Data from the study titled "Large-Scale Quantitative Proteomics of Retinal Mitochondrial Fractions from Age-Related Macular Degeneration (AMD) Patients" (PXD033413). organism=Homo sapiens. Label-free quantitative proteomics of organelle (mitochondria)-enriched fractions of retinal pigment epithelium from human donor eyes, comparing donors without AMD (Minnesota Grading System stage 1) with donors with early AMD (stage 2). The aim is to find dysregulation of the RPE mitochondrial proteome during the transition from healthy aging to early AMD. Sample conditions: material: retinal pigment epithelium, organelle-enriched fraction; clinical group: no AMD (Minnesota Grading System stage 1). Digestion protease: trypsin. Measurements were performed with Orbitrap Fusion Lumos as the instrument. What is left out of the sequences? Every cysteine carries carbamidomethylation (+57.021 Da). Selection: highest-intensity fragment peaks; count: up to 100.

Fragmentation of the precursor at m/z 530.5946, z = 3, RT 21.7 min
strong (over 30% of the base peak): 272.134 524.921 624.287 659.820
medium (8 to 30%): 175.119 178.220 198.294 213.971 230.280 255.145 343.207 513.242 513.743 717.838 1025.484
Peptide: RDHRPPCAQEAPR [90%]
Modifications: only the fixed ones
Elemental formula: C64H104N26O20S
Calculated mass: 1588.7641 Da
Precursor error: -1.3 ppm
Intensity explained: 63%
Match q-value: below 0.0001
Protein's organism: Homo sapiens
Precursor neutral mass: 1588.762 Da
Order taken from the database: R1-D2, H3-R4, P5-E10, A11-P12
Fragment matches: 175.119 is y1, 255.145 is y2-NH3, 272.134 is b2, 343.207 is y3, 513.242 is y9++, 513.743 is y9++ isotope, 524.921 is precursor-NH3+++, 624.287 is b10++, 1025.484 is y9